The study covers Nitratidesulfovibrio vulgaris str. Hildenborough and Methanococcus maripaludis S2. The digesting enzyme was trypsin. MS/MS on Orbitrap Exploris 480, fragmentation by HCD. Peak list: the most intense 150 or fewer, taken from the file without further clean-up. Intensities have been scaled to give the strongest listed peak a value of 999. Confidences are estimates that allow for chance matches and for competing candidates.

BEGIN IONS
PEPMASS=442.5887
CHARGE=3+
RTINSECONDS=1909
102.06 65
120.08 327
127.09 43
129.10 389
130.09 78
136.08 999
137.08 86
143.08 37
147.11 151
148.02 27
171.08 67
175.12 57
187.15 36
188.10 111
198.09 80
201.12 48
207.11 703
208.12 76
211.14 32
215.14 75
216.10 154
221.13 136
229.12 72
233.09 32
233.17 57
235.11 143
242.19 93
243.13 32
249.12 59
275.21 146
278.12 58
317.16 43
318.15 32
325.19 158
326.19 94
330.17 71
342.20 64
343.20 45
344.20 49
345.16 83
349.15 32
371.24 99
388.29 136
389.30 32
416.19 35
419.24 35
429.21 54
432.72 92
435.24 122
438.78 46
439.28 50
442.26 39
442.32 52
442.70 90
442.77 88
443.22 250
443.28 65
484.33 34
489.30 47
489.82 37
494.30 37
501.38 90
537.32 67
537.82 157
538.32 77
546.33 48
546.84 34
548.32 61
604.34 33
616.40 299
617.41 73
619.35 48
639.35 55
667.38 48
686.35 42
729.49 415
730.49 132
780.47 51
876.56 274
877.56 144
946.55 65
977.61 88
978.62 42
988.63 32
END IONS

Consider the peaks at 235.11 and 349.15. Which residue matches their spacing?
Taking the difference yields 114.04, in agreement with asparagine (N), residue mass 114.04.

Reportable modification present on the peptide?
No, none.

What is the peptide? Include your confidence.
AYNTFIDILKK
Conf.: 0.99

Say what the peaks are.
147.11 = y1, 275.21 = y2, 388.29 = y3, 501.38 = y4, 616.40 = y5, 729.49 = y6, 876.56 = y7, 438.78 = y7²⁺, 977.61 = y8, 489.30 = y8²⁺, 546.33 = y9²⁺, 235.11 = b2, 349.15 = b3, 129.10 = y1-H2O, 130.09 = y1-NH3, 537.32 = y9-H2O²⁺, 537.82 = y9-NH3²⁺, 619.35 = y10-NH3²⁺, 207.11 = a2, 188.10 = internal NT-CO, 198.09 = internal NT-H2O, 201.12 = internal ID-CO, 216.10 = internal NT, 221.13 = internal TF-CO, 229.12 = internal ID, 242.19 = internal LK, 249.12 = internal TF, 278.12 = internal YN, 342.20 = internal IDI, 120.08 = immonium F, 136.08 = immonium Y, 137.08 = immonium Y 13C, 208.12 = a2 13C, 389.30 = y3 13C, 439.28 = y7²⁺ 13C, 538.32 = y9-NH3²⁺ 13C, 546.84 = y9²⁺ 13C, 617.41 = y5 13C, 730.49 = y6 13C, 877.56 = y7 13C, 978.62 = y8 13C